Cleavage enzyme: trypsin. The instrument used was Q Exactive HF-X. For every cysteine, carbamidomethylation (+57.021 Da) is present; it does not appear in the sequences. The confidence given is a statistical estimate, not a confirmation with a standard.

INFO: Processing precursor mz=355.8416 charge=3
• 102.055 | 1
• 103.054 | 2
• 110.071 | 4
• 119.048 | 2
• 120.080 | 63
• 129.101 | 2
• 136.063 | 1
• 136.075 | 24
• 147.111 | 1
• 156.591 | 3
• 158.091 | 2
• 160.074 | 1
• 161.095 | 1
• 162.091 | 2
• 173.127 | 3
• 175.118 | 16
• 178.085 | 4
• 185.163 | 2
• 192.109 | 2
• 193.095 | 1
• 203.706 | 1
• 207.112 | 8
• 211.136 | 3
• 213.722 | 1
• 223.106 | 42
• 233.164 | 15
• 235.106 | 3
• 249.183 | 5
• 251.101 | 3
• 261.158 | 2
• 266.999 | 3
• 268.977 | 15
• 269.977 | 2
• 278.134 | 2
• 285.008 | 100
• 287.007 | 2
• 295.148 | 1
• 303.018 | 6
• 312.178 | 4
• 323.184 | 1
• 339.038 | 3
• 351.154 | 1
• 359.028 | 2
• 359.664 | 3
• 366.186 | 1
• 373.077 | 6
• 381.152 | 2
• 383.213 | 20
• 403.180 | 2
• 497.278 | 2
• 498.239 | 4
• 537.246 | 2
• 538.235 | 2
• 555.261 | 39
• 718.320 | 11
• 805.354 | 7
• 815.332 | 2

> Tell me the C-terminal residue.
It is arginine (R).

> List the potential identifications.
LFSYGDAHR - firm, 99%

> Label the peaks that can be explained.
imm. F 120.080
int. SY-CO 223.106
y5 555.261
imm. Y 136.075
y3 383.213
y1 175.118
a2 233.164
y6 718.320
int. FS-CO 207.112
y7 805.354
y2 312.178
imm. H 110.071
y4 498.239
int. SY 251.101
y6++ 359.664
int. FS 235.106
y2++ 156.591
y3++ 192.109
y5-NH3 538.235
b2 261.158
y5++ 278.134
int. GDAH 381.152
y1-NH3 158.091
y7++ 403.180
y5-H2O 537.246
y6-NH3++ 351.154
y3-NH3 366.186
y2-NH3 295.148